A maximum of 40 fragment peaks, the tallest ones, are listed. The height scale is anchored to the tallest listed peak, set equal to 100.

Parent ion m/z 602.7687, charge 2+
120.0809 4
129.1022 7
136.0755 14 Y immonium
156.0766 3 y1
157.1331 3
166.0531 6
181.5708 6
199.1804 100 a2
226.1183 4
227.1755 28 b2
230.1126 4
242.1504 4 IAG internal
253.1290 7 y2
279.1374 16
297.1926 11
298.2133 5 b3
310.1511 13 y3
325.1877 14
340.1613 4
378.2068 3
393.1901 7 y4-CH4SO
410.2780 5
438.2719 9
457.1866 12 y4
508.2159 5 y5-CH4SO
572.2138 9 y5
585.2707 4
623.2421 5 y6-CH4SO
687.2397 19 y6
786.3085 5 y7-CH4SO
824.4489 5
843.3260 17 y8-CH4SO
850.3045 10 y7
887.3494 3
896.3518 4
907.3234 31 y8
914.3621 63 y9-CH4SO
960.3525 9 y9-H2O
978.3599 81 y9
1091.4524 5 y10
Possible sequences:
1. LIAGYDDM[+15.9949]GPH: firm
Elemental formula: C52H77N13O18S
Backbone bonds with an ion: 10 of 10
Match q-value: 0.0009
Protein: Proteasome subunit alpha type-1 (PSMA1, P25786)
Precursor neutral mass: 1203.523 Da
Specificity: one end was not made by the enzyme

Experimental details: The sample under study is from Homo sapiens. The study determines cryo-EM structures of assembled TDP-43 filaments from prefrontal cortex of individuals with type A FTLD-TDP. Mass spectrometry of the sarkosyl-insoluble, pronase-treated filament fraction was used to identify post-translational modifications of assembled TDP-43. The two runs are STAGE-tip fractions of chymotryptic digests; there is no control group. Digest: chymotrypsin. The peptide ions were fragmented by HCD; the mass spectrometer was Orbitrap Eclipse.